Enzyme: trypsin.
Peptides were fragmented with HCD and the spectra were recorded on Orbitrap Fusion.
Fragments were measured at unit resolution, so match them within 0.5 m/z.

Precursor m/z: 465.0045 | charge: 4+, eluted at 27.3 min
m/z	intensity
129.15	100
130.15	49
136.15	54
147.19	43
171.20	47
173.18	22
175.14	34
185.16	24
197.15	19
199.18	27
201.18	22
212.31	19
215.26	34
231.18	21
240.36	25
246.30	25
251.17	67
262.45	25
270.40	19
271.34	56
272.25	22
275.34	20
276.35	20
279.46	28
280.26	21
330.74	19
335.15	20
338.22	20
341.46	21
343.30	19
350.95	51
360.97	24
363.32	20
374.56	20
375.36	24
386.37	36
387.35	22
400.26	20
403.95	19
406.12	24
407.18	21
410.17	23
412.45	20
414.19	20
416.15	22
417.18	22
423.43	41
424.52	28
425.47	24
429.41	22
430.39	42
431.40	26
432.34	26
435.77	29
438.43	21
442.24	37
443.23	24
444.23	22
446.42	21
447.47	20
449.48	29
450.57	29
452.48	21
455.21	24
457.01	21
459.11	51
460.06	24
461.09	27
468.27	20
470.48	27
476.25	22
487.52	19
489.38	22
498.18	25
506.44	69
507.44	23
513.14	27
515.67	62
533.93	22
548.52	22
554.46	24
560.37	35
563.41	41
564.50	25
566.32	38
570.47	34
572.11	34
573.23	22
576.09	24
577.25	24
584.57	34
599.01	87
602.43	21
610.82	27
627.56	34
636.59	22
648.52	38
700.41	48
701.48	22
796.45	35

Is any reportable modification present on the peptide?
No reportable modification.

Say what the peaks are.
147.19 = y1 +K, 563.41 = y5, 700.41 = y6 +H, 515.67 = y9^2+ +ETV, 572.11 = y10^2+ +I, 636.59 = y11^2+ +E, 129.15 = y1-H2O or b2^2+, 701.48 = y6 isotope

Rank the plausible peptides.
{"KKTEVEIETVHVSTEK": 0.98}